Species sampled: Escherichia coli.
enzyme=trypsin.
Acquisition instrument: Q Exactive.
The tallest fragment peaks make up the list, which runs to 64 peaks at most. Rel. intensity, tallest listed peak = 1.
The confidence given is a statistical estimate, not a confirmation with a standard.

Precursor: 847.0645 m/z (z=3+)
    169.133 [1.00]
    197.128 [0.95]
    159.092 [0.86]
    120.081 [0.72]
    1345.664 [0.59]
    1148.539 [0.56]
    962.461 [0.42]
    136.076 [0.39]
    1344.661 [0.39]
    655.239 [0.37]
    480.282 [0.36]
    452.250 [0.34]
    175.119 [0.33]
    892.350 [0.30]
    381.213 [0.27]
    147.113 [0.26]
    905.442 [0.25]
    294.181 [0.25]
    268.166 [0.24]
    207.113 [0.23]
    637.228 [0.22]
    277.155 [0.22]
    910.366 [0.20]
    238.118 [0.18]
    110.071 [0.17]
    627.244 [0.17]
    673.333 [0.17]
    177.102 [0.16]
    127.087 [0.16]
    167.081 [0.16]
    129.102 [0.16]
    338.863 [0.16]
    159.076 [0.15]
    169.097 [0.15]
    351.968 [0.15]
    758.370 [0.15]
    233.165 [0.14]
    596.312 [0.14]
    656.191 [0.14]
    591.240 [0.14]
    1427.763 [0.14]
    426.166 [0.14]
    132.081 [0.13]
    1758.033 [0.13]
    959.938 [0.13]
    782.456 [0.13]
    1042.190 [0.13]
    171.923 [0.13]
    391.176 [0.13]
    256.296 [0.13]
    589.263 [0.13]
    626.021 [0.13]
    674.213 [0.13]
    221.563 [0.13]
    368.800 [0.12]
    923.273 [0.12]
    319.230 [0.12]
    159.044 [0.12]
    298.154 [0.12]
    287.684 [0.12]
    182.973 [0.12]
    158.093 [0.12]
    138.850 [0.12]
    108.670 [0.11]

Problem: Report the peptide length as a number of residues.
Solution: A total of 23 residues.

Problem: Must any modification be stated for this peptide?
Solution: Yes: oxidation on M4.

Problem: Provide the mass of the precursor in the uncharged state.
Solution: In daltons, 2538.172, from (m/z − 1.00728) × 3.

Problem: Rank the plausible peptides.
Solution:
1. TGEM(+15.99)GYPSALTAPVWGFYDVSFK (0.99)

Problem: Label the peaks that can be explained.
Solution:
169.13  int PV-CO
197.13  int PV
159.09  imm. W
120.08  imm. F
1345.66  y(11) 13C
1148.54  y(9)
962.46  y(8)
136.08  imm. Y
1344.66  y(11)
655.24  b(6)
480.28  y(4)
892.35  b(9)-H2O
381.21  y(3)
147.11  y(1)
905.44  y(7)
294.18  y(2)
268.17  int APV
637.23  b(6)-H2O
277.16  y(2)-NH3
910.37  b(9)
627.24  a(6)
129.10  y(1)-H2O
159.08  b(2)
169.10  int AP
758.37  y(6)
591.24  b(6)-CH4SO
426.17  int FYD
391.18  int WGF
298.15  y(5)^2

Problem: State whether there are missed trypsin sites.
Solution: No.

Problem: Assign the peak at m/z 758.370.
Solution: The signal at m/z 758.370 corresponds to y(6), namely the last 6 residues (YDVSFK), charge 1+.